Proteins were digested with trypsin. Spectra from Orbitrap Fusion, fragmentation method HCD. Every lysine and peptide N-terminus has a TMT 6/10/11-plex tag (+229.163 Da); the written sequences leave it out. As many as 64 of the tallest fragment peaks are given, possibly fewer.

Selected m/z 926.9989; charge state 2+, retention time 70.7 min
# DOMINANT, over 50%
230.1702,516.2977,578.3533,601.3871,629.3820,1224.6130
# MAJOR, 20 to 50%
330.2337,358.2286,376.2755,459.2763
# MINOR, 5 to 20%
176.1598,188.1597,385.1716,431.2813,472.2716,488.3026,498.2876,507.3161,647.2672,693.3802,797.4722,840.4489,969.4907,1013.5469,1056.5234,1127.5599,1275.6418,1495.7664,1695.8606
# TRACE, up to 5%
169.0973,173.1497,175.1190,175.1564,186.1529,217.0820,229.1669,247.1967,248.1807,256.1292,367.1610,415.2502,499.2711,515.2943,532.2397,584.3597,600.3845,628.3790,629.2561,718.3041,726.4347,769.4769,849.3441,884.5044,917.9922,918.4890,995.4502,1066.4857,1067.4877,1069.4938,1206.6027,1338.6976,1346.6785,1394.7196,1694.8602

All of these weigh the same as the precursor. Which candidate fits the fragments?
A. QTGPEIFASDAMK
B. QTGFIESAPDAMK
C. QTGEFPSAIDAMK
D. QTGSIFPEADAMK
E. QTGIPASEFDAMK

E. b and y ion matches: 11 for A, 11 for B, 11 for C, 11 for D and 21 for E.

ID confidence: firm, 99%
What each peak is: 516.2977 (b3) | 629.3820 (b4) | 230.1702 (tag ion) | 578.3533 (y3) | 1224.6130 (y9) | 601.3871 (a4) | 358.2286 (b1) | 376.2755 (y1) | 459.2763 (b2) | 330.2337 (a1) | 507.3161 (y2) | 840.4489 (y5) | 693.3802 (y4) | 1056.5234 (y7) | 1275.6418 (b10) | 647.2672 (int(PASEFD)) | 797.4722 (b6) | 431.2813 (a2) | 969.4907 (y6) | 1495.7664 (y12) | 498.2876 (b3-18) | 1013.5469 (b8) | 1127.5599 (y8) | 385.1716 (int(PASE)) | 488.3026 (a3) | 1206.6027 (y9-18) | 1346.6785 (b11) | 884.5044 (b7) | 1394.7196 (y11) | 256.1292 (int(PAS)) | 918.4890 (p-17^2) | 769.4769 (a6) | 169.0973 (int(PA)) | 532.2397 (int(PASEF)) | 499.2711 (b3-17) | 217.0820 (int(SE)) | 726.4347 (b5) | 917.9922 (p-18^2)